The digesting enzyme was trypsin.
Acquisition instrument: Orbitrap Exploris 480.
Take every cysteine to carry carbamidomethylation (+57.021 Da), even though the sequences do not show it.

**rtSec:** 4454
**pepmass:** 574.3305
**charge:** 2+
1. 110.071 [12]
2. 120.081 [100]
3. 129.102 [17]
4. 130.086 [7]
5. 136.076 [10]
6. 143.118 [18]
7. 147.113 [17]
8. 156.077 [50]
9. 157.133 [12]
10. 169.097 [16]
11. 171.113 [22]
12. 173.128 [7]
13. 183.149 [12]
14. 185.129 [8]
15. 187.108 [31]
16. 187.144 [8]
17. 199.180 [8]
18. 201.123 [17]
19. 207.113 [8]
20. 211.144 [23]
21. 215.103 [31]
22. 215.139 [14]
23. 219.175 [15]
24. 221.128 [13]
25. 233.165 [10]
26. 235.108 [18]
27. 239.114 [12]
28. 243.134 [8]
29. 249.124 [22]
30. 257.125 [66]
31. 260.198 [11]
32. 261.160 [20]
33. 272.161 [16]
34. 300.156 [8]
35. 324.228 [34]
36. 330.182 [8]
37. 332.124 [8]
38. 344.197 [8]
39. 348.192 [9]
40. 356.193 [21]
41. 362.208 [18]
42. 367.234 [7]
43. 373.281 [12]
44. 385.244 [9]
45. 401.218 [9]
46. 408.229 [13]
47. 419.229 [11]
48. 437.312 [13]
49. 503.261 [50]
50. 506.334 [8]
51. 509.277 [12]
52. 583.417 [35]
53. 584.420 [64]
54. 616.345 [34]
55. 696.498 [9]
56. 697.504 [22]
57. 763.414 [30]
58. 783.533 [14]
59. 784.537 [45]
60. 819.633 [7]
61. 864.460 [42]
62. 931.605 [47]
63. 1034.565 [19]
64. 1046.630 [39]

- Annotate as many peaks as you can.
  110.071 [Imm-H], 120.081 [Imm-F], 143.118 [a2], 156.077 [y1], 171.113 [b2], 239.114 [y2-H2O], 257.125 [y2], 272.161 [int(GIT)], 330.182 [int(FVT-H2O)], 344.197 [int(ITF-H2O)], 348.192 [int(FVT)], 356.193 [y3], 362.208 [int(ITF)], 367.234 [b4-H2O], 385.244 [b4], 408.229 [int(FIF)], 419.229 [int(GITF)], 503.261 [y4], 509.277 [int(TFIF)], 616.345 [y5], 763.414 [y6], 864.460 [y7], 1034.565 [y9]

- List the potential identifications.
  LGITFIFVTH
Probability: 0.99

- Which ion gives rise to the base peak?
  The signal at m/z 120.081 is annotated Imm-F: the immonium ion of phenylalanine.

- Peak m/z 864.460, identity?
  The annotation at m/z 864.460 is y7, which stands for the last 7 residues (TFIFVTH), charge 1+.

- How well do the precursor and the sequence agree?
  By calculation the m/z is 574.3291, which means an error of +2.4 ppm.